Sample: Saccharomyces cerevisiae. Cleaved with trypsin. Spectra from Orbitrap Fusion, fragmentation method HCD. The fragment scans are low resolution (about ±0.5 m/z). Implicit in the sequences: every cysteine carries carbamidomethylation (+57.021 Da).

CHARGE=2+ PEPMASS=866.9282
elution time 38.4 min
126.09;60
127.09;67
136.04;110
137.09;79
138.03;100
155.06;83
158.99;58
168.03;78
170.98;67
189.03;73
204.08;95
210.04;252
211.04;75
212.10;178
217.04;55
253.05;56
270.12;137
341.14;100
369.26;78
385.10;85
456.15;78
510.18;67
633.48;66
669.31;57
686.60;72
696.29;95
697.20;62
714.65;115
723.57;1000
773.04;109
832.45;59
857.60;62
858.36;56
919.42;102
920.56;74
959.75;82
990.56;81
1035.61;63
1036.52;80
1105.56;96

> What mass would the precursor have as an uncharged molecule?
1731.842 Da, obtained as 2 × (m/z − 1.00728).

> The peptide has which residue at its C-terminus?
Lysine (K)

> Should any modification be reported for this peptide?
Yes, it is modified: a heavy SILAC label on K16.

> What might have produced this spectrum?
{"TSVPNEDASYSNVTIK(+8)": "99%"}

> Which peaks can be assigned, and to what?
y13^2: 723.57
b3-18: 270.12
imm Y: 136.04
y14^2: 773.04
y8: 919.42
y1-17: 138.03
y10: 1105.56
b4: 385.10
y1: 155.06
y9: 990.56
y3: 369.26
y8+i: 920.56
b2: 189.03
b2-18: 170.98
y7: 832.45
y6: 669.31

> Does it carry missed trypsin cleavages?
No site was missed.

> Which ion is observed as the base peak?
The identity of the m/z 723.57 peak is y13^2: the last 13 residues (PNEDASYSNVTIK), charge 2+.

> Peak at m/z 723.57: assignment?
The signal at m/z 723.57 is annotated y13^2: the last 13 residues (PNEDASYSNVTIK), charge 2+.

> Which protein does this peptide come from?
Protein MLP1 (MLP1, Q02455), residues 612 to 627.